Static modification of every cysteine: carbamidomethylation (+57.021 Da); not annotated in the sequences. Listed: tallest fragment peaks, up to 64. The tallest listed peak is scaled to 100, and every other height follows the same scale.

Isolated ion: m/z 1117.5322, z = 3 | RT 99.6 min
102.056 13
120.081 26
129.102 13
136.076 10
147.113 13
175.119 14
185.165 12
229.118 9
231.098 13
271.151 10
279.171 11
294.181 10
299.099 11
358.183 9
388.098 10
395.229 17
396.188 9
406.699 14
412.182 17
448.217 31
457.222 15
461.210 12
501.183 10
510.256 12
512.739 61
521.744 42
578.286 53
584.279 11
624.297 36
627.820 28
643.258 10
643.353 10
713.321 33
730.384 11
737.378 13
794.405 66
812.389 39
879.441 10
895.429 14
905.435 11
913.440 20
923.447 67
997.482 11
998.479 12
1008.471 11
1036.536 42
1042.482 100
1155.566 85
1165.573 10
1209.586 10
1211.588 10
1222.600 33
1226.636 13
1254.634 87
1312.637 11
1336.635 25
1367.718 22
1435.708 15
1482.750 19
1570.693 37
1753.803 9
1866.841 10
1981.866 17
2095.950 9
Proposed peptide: RSPEEVTELVLDNCLCVNGEIEGLNDTFK
Confidence in the match: very high, 98%
Chemical formula: C141H228N38O52S2
Monoisotopic mass: 3349.5806 Da
Precursor mass error: -1.7 ppm
Taxon: Homo sapiens
Order taken from the database: R1-N13, C14-C16
Peak identities: y8 at 923.447 | y7 at 794.405 | y9 at 1036.536 | y5 at 624.297 | y11 at 1222.600 | imm F at 120.081 | y12 at 1336.635 | b13 at 1482.750 | y3 at 395.229 | y13 at 1435.708 | y1 at 147.113 | y1-H2O at 129.102 | y6 at 737.378 | imm E at 102.056 | y4 at 510.256 | y8-H2O at 905.435 | y10 at 1165.573 | y2 at 294.181

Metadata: The sample was taken from Homo sapiens. Conditions of this sample: material: kidney tissue; method: LC-MS/MS, Q Exactive HF. Method used for fragmentation: HCD.